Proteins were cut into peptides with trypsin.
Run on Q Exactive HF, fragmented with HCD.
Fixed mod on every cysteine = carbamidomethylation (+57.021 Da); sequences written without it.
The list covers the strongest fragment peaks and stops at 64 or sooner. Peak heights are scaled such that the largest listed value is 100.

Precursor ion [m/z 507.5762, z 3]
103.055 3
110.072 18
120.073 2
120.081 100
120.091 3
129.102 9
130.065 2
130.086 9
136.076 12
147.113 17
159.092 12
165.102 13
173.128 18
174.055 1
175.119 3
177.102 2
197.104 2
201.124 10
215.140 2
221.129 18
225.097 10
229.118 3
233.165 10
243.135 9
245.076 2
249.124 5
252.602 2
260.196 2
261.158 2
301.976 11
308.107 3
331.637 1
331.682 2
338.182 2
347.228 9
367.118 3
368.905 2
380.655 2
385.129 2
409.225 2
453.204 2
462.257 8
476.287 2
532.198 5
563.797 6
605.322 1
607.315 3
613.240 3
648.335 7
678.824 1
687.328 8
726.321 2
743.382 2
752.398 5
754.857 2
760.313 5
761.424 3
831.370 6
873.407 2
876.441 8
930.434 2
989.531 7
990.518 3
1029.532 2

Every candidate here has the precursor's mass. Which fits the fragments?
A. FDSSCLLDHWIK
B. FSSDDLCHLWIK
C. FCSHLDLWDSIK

C (FCSHLDLWDSIK).

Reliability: 99%
Peak annotations:
| m/z | ion |
|---|---|
| 120.081 | immonium F |
| 173.128 | internal-SI-CO |
| 110.072 | immonium H |
| 147.113 | y1 |
| 159.092 | immonium W |
| 225.097 | internal-SH |
| 201.124 | internal-SI |
| 129.102 | y1-H2O |
| 347.228 | y3 |
| 130.086 | y1-NH3 |
| 462.257 | y4 |
| 876.441 | y7 |
| 687.328 | y11++ |
| 989.531 | y8 |
| 648.335 | y5 |
| 563.797 | y9++ |
| 760.313 | b6 |
| 532.198 | b4 |
| 607.315 | y10++ |
| 229.118 | internal-LD |
| 308.107 | b2 |
| 761.424 | y6 |
| 367.118 | internal-CSH-H2O |
| 260.196 | y2 |
| 380.655 | b6++ |
| 873.407 | b7 |
| 385.129 | internal-CSH |
| 338.182 | internal-SHL |
| 197.104 | internal-SH-CO |
| 678.824 | y11-NH3++ |